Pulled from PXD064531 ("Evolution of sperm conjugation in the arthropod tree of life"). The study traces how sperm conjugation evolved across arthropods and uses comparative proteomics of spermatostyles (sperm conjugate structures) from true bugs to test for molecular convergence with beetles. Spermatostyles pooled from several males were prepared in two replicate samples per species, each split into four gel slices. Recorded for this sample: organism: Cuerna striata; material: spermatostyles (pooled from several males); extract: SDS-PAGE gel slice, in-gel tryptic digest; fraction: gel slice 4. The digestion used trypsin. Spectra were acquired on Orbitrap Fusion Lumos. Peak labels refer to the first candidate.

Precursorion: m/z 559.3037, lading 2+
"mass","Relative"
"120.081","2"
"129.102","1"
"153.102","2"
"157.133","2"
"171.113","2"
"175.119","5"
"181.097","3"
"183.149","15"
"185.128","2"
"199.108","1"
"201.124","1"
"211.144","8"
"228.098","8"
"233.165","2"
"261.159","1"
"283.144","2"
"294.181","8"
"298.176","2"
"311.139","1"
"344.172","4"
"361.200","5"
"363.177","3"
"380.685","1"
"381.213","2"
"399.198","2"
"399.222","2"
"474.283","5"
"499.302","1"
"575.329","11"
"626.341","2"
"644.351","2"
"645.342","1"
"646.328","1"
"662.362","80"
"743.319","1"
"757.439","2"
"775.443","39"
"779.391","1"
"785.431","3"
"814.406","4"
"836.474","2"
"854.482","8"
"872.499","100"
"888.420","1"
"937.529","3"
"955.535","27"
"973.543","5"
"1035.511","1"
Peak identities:
175.119  y1
361.200  y2
474.283  y3
575.329  y4
662.362  y5
775.443  y6
872.499  y7
973.543  y8
344.172  y2-NH3
644.351  y5-H2O
645.342  y5-NH3
757.439  y6-H2O
854.482  y7-H2O
955.535  y8-H2O
228.098  b3-H2O
171.113  int TP-CO
181.097  int TP-H2O
183.149  int PL-CO
199.108  int TP
201.124  int LS
211.144  int PL
298.176  int PLS
399.222  int STPL
Proposed peptides: {"GSTPLSTIWR": "very high"}
Modifications: none
Theoretical neutral mass: 1116.5928 Da
Precursor mass error: +0.1 ppm
Intensity explained: 86%
Bond coverage: 8 of 9
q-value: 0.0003
Residues the ladder does not order: G1-S2